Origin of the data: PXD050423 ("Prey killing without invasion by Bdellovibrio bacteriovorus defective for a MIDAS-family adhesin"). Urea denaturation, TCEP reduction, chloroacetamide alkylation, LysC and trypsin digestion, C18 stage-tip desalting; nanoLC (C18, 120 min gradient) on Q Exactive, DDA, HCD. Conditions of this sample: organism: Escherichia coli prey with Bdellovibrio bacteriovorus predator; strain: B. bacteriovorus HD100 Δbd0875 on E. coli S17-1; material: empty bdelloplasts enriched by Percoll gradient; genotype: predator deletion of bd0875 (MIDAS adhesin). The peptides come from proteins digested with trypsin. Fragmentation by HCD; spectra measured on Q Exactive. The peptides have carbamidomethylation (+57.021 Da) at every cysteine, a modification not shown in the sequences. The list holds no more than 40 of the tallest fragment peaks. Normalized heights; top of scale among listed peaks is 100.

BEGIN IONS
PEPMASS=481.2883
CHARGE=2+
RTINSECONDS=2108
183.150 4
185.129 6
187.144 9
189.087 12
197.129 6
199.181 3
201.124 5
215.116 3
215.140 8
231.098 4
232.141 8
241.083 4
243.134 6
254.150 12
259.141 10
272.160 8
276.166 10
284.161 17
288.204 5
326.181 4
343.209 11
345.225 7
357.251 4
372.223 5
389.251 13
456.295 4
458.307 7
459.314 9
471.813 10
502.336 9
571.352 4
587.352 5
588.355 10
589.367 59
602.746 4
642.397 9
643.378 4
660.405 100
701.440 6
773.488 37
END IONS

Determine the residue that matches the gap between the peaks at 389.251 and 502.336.
Spacing 113.085 -> leucine or isoleucine (L/I), residue mass 113.084.

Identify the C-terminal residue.
Arginine, i.e. R.

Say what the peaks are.
185.129: int(IA); 187.144: int(TI-28); 189.087: b2; 197.129: int(TI-18); 201.124: int(SL); 215.140: int(TI); 254.150: int(IAS-18); 259.141: y2-17; 272.160: int(IAS); 276.166: y2; 284.161: b3-18; 372.223: y3-17; 389.251: y3; 502.336: y4; 571.352: y5-18; 589.367: y5; 642.397: y6-18; 643.378: y6-17; 660.405: y6; 773.488: y7

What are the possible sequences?
STIASLITR 0.99